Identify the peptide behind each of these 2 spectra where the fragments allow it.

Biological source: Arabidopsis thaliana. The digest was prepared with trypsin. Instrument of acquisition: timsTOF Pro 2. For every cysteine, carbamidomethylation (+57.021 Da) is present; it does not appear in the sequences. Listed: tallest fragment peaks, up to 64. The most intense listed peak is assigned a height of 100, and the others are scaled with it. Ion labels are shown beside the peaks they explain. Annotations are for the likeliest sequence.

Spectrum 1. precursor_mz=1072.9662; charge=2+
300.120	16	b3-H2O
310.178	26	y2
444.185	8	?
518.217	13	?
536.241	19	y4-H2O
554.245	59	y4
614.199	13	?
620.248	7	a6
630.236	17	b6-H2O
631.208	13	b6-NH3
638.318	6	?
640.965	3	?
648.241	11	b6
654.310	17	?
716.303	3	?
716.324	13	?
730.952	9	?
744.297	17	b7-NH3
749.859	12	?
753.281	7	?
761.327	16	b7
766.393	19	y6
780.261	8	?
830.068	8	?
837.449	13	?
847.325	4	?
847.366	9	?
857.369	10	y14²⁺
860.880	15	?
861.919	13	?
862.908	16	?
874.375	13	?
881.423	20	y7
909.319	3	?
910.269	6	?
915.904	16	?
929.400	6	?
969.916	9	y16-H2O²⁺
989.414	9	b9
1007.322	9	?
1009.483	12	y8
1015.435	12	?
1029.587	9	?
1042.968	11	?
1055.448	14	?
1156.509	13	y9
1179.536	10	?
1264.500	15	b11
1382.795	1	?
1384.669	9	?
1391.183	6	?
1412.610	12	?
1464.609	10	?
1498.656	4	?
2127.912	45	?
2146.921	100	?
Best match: TSQ[Deamidated]NSELNNM[Oxidation]QDLVEDYK
Probability: 50%
Also possible: TSQN[Deamidated]SELNNM[Oxidation]QDLVEDYK, probability 30%; another sequence or form, probability 20%
Same sequence; the site is what is uncertain.

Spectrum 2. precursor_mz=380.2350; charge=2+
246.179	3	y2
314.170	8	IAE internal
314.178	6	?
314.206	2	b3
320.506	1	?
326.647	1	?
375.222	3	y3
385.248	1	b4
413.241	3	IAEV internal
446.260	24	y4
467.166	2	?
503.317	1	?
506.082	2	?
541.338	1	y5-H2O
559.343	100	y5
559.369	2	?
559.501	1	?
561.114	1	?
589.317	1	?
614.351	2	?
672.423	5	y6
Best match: SIIAEVK
Probability: 99%
Bond coverage: 5 of 6
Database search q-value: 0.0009
Peptide ends: one end was not made by the enzyme
Order not shown by the fragments: V6-K7